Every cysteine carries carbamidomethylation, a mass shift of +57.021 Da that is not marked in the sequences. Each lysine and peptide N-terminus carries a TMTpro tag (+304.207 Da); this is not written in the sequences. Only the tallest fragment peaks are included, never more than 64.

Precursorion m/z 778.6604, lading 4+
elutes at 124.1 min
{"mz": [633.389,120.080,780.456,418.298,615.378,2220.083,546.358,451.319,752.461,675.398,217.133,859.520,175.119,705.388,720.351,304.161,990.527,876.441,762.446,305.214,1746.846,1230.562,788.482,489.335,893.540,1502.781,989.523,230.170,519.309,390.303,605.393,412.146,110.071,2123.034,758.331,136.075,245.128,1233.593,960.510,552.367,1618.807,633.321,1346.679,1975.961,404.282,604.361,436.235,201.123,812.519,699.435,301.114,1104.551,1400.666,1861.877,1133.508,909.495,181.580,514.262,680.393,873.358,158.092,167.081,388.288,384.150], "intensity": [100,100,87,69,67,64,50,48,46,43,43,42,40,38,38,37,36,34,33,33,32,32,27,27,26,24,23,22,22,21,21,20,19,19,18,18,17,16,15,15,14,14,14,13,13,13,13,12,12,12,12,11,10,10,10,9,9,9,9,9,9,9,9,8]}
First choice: IAGSFLPFLDEDRLEDLGVSSLEER
Chance of being right: 0.99
Chemical formula: C132[13C]7H220N32[15N]2O46
Theoretical neutral mass: 3110.6097 Da
Error: +0.9 ppm
Matched intensity: 61%
Source protein: Deoxynucleoside triphosphate triphosphohydrolase SAMHD1 (Samhd1, Q60710)
Position in protein: 105-129
Measured neutral mass: 3110.612 Da
Peaks accounted for: 175.119 y1 | 304.161 y2 | 633.321 y5 | 720.351 y6 | 876.441 y8 | 989.523 y9 | 1104.551 y10 | 1233.593 y11 | 1346.679 y12 | 1502.781 y13 | 1746.846 y15 | 1861.877 y16 | 418.298 b1 | 489.335 b2 | 546.358 b3 | 633.389 b4 | 780.456 b5 | 893.540 b6 | 158.092 y1-NH3 | 615.378 b4-H2O | 762.446 b5-H2O | 390.303 a1 | 605.393 a4 | 752.461 a5 | 201.123 int SL | 217.133 int PF-CO | 245.128 int PF | 514.262 int EDRL | 120.080 imm(F) | 305.214 whole tag
Apparently also in the isolation window: VEAAIALQVLISNQEK (3+), giving 451.319 y1 | 604.361 b3 | 675.398 b4 | 788.482 b5 | 859.520 b6 | 909.495 y5

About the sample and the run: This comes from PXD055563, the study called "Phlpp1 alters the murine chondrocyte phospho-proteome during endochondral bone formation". The sample material stems from Mus musculus. Cleaved with trypsin. Analysis was carried out on Orbitrap Fusion Lumos.